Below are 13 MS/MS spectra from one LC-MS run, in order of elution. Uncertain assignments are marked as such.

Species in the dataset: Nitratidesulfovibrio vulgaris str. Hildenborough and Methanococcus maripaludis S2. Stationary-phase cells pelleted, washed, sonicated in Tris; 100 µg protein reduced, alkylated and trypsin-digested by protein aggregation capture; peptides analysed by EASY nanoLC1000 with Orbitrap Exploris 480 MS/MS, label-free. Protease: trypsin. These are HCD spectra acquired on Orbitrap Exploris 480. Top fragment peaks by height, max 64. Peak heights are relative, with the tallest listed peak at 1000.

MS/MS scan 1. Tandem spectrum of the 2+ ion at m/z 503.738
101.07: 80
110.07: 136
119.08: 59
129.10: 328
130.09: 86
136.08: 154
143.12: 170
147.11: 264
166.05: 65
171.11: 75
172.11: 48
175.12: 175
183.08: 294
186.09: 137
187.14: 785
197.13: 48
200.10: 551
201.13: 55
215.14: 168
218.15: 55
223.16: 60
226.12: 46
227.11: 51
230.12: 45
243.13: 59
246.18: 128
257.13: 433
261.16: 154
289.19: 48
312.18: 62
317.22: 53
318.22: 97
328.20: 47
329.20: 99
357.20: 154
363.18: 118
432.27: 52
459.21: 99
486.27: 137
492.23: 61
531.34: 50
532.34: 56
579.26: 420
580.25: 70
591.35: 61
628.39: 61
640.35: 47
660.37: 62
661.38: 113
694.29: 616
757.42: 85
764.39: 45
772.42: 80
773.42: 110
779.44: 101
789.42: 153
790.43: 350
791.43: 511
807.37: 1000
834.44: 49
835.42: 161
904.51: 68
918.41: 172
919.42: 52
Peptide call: AQIDSEMGR (confidence 0.99)
Bonds covered: 6 of 8
Fragment ions: 101.07 is Q immonium, 172.11 is a2, 175.12 is y1, 183.08 is b2-NH3, 200.10 is b2, 363.18 is y3, 459.21 is y8-H2O^2, 492.23 is y4, 579.26 is y5, 694.29 is y6, 807.37 is y7, 918.41 is y8-NH3

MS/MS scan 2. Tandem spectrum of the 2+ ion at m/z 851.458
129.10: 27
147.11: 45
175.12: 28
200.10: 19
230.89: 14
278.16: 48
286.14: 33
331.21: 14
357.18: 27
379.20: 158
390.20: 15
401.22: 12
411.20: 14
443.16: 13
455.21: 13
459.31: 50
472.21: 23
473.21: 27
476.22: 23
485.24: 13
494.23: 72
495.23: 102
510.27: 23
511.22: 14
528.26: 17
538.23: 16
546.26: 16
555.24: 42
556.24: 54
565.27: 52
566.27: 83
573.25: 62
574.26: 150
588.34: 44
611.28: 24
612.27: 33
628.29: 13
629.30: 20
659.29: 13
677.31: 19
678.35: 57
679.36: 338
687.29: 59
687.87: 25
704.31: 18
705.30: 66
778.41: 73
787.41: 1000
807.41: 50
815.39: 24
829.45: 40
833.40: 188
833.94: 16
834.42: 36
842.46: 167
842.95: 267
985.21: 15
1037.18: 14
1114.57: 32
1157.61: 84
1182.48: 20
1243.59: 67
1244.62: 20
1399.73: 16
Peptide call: AQQTVPGRFEEGVRK (confidence 0.90)
Bonds covered: 5 of 14
Fragment ions: 129.10 is y1-H2O, 147.11 is y1, 200.10 is b2, 286.14 is internal EGV, 411.20 is b4-H2O, 459.31 is y4, 510.27 is b5-H2O, 588.34 is y5, 687.87 is y12^2, 778.41 is b14^2, 842.46 is prec-H2O^2, 842.95 is prec-NH3^2, 1114.57 is b10, 1157.61 is y10-NH3

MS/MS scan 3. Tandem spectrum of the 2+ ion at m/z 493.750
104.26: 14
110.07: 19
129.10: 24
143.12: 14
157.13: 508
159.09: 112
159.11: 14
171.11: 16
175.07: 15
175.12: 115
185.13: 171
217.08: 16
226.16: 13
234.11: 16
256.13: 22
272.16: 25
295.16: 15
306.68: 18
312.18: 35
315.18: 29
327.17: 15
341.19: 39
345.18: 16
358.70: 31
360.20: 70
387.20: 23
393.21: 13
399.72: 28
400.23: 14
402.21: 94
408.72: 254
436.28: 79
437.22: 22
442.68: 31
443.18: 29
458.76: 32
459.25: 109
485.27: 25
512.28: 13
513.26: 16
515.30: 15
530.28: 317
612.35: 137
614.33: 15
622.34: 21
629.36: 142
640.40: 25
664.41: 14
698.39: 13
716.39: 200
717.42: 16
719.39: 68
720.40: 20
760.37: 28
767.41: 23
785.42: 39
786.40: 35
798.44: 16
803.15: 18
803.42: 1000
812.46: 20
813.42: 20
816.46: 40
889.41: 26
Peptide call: GMWPKPDR (confidence 0.90)
Bonds covered: 5 of 7
Fragment ions: 159.09 is W immonium, 175.12 is y1, 306.68 is y5^2, 387.20 is y3, 399.72 is y6^2, 515.30 is y4, 612.35 is y5, 798.44 is y6
Further peaks fit a co-eluting peptide: AISSVAFHR, 2+, precursor 494.28. Ions: 185.13 is b2, 272.16 is b3, 312.18 is y2, 459.25 is y3, 530.28 is y4, 629.36 is y5, 716.39 is y6, 803.42 is y7

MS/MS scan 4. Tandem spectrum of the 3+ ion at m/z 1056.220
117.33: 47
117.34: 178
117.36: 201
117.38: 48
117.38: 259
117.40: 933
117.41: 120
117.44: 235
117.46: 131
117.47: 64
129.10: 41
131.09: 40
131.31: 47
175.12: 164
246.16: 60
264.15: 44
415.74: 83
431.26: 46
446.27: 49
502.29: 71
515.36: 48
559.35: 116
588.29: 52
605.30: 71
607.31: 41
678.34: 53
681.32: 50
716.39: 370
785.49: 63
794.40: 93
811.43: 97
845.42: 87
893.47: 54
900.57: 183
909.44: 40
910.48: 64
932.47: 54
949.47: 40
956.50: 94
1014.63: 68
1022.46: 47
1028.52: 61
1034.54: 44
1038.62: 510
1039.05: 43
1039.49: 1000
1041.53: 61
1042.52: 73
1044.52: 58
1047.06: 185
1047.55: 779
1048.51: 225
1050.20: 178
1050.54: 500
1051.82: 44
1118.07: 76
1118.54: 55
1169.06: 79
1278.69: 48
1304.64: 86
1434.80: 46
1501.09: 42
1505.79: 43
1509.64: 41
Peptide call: IASFLREDEKATVLSHGHTEDRDAVLTR (confidence 0.60)
Fragment ions: 175.12 is y1, 415.74 is y7^2, 559.35 is y5, 588.29 is y10^2, 845.42 is y15-NH3^2, 932.47 is b8, 1044.52 is y19-H2O^2, 1050.20 is prec-H2O^3, 1050.54 is prec-NH3^3, 1118.07 is y20^2, 1169.06 is b21^2, 1304.64 is b23^2

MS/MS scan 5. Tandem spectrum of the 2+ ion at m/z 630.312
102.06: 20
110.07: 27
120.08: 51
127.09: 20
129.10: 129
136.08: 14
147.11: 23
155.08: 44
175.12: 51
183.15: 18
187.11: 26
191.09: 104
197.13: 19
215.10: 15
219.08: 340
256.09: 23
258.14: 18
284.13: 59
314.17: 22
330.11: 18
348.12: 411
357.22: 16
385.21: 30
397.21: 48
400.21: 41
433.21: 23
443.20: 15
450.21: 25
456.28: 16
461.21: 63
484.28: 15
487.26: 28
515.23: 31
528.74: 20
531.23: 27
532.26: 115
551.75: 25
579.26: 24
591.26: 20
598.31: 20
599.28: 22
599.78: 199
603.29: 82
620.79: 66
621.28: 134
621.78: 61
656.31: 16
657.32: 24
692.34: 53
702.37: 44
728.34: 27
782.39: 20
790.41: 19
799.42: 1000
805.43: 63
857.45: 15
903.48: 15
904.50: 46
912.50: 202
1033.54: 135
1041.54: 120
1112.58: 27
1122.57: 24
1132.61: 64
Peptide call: M(ox)AELPVAPMER (confidence 0.99)
Bonds covered: 8 of 10
Fragment ions: 102.06 is E immonium, 155.08 is b2-CH4SO, 175.12 is y1, 191.09 is a2, 197.13 is internal PV, 219.08 is b2, 284.13 is b3-CH4SO, 314.17 is internal AEL, 330.11 is b3-H2O, 348.12 is b3, 397.21 is b4-CH4SO, 400.21 is y7^2, 433.21 is a4, 443.20 is b4-H2O, 461.21 is b4, 515.23 is y4-NH3, 532.26 is y4, 603.29 is y5, 702.37 is y6, 782.39 is y7-NH3, 799.42 is y7, 912.50 is y8, 1041.54 is y9, 1112.58 is y10
Further peaks fit a co-eluting peptide: KVEVLLEGMSR, 2+, precursor 630.86. Ions: 357.22 is b3, 450.21 is y4, 456.28 is b4, 579.26 is y5, 692.34 is y6, 805.43 is y7, 904.50 is y8, 1033.54 is y9, 1132.61 is y10

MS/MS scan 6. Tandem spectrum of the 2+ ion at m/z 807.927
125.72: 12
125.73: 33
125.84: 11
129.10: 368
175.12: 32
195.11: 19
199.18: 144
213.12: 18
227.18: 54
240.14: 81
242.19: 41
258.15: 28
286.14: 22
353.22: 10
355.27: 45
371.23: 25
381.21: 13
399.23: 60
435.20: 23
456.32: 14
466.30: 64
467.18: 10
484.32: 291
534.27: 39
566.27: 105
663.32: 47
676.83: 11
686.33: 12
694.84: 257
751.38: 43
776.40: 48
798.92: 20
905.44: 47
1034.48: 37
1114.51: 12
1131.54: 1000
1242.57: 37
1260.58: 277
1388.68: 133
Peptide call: IIKEPEEIEVMER (confidence 0.99)
Bonds covered: 11 of 12
Fragment ions: 175.12 is y1, 199.18 is a2, 227.18 is b2, 240.14 is internal KE-H2O, 242.19 is internal IK, 258.15 is internal KE, 353.22 is internal IKE-H2O, 355.27 is b3, 371.23 is internal IKE, 435.20 is y3, 456.32 is a4, 466.30 is b4-H2O, 484.32 is b4, 534.27 is y4, 566.27 is y9^2, 663.32 is y5, 686.33 is y11-NH3^2, 694.84 is y11^2, 751.38 is y12^2, 776.40 is y6, 798.92 is prec-H2O^2, 905.44 is y7, 1034.48 is y8, 1114.51 is y9-NH3, 1131.54 is y9, 1242.57 is y10-H2O, 1260.58 is y10, 1388.68 is y11

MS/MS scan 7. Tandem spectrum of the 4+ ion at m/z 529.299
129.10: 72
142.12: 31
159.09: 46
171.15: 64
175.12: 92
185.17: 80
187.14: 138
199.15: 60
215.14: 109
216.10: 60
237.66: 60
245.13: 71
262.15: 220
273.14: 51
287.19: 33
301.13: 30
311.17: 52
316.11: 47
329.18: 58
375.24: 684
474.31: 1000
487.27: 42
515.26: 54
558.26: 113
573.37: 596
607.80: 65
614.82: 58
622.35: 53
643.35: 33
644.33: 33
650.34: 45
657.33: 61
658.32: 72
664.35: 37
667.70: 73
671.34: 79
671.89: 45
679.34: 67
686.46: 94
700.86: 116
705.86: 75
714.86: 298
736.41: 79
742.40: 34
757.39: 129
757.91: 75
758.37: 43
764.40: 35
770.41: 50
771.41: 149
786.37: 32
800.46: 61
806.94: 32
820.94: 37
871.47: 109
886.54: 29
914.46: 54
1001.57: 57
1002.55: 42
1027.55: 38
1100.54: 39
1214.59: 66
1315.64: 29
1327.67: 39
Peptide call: ITNWKEVGGKDEAIVVISR (confidence 0.99)
Bonds covered: 16 of 18
Fragment ions: 159.09 is W immonium, 171.15 is internal VV-CO, 175.12 is y1, 187.14 is a2, 199.15 is internal VV, 215.14 is b2, 216.10 is internal TN, 237.66 is y4^2, 245.13 is y2-NH3, 262.15 is y2, 273.14 is internal NW-CO, 287.19 is y5^2, 301.13 is internal NW, 311.17 is b3-H2O, 316.11 is internal DEA, 329.18 is b3, 375.24 is y3, 474.31 is y4, 515.26 is b4, 573.37 is y5, 614.82 is b11^2, 622.35 is y12^2, 643.35 is b5, 667.70 is y18^3, 671.89 is y13^2, 679.34 is b12^2, 686.46 is y6, 705.86 is b13-H2O^2, 714.86 is b13^2, 736.41 is y14^2, 771.41 is b14^2, 800.46 is y15^2, 820.94 is b15^2, 871.47 is b7, 886.54 is y8, 1001.57 is y9

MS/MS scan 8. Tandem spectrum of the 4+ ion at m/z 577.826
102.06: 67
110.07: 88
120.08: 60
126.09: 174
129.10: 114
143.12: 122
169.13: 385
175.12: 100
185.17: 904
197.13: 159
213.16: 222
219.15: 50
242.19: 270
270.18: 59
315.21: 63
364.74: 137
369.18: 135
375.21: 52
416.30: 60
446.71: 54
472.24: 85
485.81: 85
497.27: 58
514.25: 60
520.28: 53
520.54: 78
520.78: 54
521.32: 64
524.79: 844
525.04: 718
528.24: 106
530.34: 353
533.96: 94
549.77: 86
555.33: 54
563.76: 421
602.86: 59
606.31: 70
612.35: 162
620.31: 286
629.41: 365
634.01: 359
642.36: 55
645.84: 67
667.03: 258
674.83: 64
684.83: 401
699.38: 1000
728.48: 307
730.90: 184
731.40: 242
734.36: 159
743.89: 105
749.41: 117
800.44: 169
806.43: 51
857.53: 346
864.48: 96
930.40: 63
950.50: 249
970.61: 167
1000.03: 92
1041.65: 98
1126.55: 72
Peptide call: VIPVGDKHEEYALEVVNKLR (confidence 0.99)
Bonds covered: 14 of 19
Fragment ions: 102.06 is E immonium, 110.07 is H immonium, 169.13 is internal PV-CO, 175.12 is y1, 185.17 is a2, 197.13 is internal PV, 213.16 is b2, 242.19 is internal KL, 315.21 is y5^2, 364.74 is y6^2, 369.18 is internal PVGD, 416.30 is y3, 485.81 is y8^2, 497.27 is internal PVGDK, 521.32 is y9^2, 524.79 is y18^4, 525.04 is y18^4 iso1, 530.34 is y4, 533.96 is y13^3, 602.86 is y10^2, 629.41 is y5, 634.01 is y16^3, 667.03 is y17^3, 699.38 is y18^3, 728.48 is y6, 800.44 is y13^2, 857.53 is y7, 864.48 is y14^2, 950.50 is y16^2, 970.61 is y8, 1000.03 is y17^2, 1041.65 is y9

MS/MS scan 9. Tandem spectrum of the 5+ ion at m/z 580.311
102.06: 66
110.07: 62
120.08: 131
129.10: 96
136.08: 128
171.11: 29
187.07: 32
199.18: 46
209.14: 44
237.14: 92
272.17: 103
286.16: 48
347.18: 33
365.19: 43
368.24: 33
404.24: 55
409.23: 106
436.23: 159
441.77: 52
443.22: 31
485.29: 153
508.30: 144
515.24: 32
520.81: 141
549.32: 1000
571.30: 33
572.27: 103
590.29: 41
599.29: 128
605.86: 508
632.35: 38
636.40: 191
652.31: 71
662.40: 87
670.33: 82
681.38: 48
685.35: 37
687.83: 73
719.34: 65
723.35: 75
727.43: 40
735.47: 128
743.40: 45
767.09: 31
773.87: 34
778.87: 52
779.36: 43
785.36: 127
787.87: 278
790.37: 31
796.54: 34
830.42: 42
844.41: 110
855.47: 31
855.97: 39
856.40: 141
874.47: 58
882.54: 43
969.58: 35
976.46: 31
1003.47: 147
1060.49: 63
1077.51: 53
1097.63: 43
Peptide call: HVQAYADAFGKDAAEILGASFVKVHPR (confidence 0.99)
Bonds covered: 24 of 26
Fragment ions: 102.06 is E immonium, 110.07 is H immonium, 120.08 is F immonium, 136.08 is Y immonium, 171.11 is internal LG, 187.07 is internal AD, 209.14 is a2, 237.14 is b2, 272.17 is y2, 347.18 is b3-H2O, 365.19 is b3, 368.24 is y6^2, 404.24 is y11^3, 409.23 is y3, 436.23 is b4, 441.77 is y7^2, 485.29 is y8^2, 508.30 is y4, 520.81 is y9^2, 549.32 is y10^2, 571.30 is a5, 599.29 is b5, 605.86 is y11^2, 632.35 is y18^3, 636.40 is y5, 652.31 is b12^2, 662.40 is y12^2, 670.33 is b6, 681.38 is y19^3, 687.83 is b13^2, 723.35 is b14^2, 735.47 is y6, 743.40 is y21^3, 767.09 is y22^3, 778.87 is b15-H2O^2, 779.36 is b15-NH3^2, 785.36 is b7, 787.87 is b15^2, 844.41 is b16^2, 855.47 is y16^2, 855.97 is y16^2 iso1, 856.40 is b8, 882.54 is y7, 1003.47 is b9, 1060.49 is b10, 1097.63 is y10

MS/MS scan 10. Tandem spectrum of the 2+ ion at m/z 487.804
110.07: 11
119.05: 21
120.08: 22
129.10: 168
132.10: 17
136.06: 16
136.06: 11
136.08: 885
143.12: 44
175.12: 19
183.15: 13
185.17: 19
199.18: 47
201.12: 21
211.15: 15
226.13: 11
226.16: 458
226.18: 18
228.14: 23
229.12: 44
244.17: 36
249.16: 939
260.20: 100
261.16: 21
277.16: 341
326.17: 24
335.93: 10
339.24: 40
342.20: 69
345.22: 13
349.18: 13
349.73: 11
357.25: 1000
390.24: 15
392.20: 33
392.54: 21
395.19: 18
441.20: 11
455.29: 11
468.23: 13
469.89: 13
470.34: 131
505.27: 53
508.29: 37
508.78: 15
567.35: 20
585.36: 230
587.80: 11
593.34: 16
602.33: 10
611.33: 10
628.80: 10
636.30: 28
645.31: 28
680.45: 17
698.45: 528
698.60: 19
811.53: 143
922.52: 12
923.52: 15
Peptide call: YLIDIPKI (confidence 0.99)
Bonds covered: 7 of 7
Fragment ions: 132.10 is y1, 136.08 is Y immonium, 183.15 is internal IP-CO, 201.12 is internal ID-CO, 211.15 is internal IP, 226.16 is internal PK, 229.12 is internal ID, 249.16 is a2, 260.20 is y2, 277.16 is b2, 326.17 is internal DIP, 339.24 is y3-H2O, 342.20 is internal LID, 349.73 is y6^2, 357.25 is y3, 390.24 is b3, 470.34 is y4, 505.27 is b4, 567.35 is y5-H2O, 585.36 is y5, 698.45 is y6, 811.53 is y7

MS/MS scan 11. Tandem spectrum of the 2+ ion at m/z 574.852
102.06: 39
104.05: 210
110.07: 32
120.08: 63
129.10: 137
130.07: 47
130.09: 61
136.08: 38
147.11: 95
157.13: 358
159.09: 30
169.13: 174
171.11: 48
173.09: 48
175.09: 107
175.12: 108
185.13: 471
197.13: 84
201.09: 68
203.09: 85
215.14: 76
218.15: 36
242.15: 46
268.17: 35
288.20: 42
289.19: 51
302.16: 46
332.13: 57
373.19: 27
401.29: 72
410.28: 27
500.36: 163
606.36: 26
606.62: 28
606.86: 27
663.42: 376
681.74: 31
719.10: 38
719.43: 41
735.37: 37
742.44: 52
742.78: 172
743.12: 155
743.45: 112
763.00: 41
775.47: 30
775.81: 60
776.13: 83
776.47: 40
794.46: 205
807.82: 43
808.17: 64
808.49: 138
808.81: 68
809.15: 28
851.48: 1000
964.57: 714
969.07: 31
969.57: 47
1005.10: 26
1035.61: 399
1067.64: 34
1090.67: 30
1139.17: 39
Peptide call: IALGMYVLLR (confidence 0.99)
Bonds covered: 9 of 9
Fragment ions: 104.05 is M immonium, 136.08 is Y immonium, 157.13 is a2, 171.11 is internal LG, 175.12 is y1, 185.13 is b2, 242.15 is internal ALG, 288.20 is y2, 302.16 is internal LGM, 373.19 is internal ALGM, 401.29 is y3, 500.36 is y4, 663.42 is y5, 794.46 is y6, 851.48 is y7, 964.57 is y8, 1035.61 is y9

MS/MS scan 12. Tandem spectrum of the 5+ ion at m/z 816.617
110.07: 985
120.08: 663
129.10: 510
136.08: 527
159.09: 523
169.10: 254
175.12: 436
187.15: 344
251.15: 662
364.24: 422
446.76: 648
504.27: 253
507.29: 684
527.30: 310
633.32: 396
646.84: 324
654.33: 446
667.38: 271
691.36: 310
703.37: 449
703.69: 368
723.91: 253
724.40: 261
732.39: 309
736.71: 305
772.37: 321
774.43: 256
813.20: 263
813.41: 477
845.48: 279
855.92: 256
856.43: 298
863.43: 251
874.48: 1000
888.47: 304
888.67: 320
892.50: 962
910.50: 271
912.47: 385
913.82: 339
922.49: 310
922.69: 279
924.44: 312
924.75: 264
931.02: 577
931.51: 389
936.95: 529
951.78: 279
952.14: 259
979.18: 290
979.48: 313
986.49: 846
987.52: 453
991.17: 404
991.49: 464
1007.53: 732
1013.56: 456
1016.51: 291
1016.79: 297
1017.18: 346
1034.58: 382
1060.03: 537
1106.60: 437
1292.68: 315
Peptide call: HGYTEAIIFGHALEGNLHFVFTQDFNSPAEIERYR (confidence 0.90)
Bonds covered: 10 of 34
Fragment ions: 110.07 is H immonium, 120.08 is F immonium, 136.08 is Y immonium, 175.12 is y1, 654.33 is b18^3, 691.36 is y11^2, 703.37 is b19^3, 772.37 is b7, 813.20 is prec-NH3^5, 813.41 is prec-NH3^5 iso1, 855.92 is b16^2, 856.43 is b16^2 iso1, 863.43 is y14^2, 912.47 is b17^2, 936.95 is y15^2, 986.49 is y16^2, 1016.51 is y26^3, 1060.03 is y17^2

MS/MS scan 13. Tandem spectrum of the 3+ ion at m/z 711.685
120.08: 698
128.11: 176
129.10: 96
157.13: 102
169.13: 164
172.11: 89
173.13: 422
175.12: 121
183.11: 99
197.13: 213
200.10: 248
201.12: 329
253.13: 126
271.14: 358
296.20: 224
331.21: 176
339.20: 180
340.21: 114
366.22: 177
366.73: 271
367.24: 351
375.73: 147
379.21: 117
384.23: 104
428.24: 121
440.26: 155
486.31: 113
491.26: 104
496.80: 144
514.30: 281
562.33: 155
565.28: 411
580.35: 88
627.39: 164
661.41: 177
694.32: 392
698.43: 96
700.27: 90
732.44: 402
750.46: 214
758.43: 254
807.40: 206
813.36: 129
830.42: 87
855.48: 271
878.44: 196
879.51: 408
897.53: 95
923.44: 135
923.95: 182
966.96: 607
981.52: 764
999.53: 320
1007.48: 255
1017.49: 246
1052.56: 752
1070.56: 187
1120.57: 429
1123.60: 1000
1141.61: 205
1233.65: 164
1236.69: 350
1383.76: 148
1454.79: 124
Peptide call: VTSGEAMSHILEALEGEFGR (confidence 0.99)
Bonds covered: 13 of 19
Fragment ions: 120.08 is F immonium, 173.13 is a2, 175.12 is y1, 183.11 is b2-H2O, 201.12 is b2, 379.21 is y3, 565.28 is y5, 694.32 is y6, 807.40 is y7, 830.42 is y15^2, 878.44 is y8, 923.44 is y17^2, 923.95 is y17^2 iso1, 966.96 is y18^2, 1007.48 is y9, 1017.49 is y19^2, 1120.57 is y10, 1233.65 is y11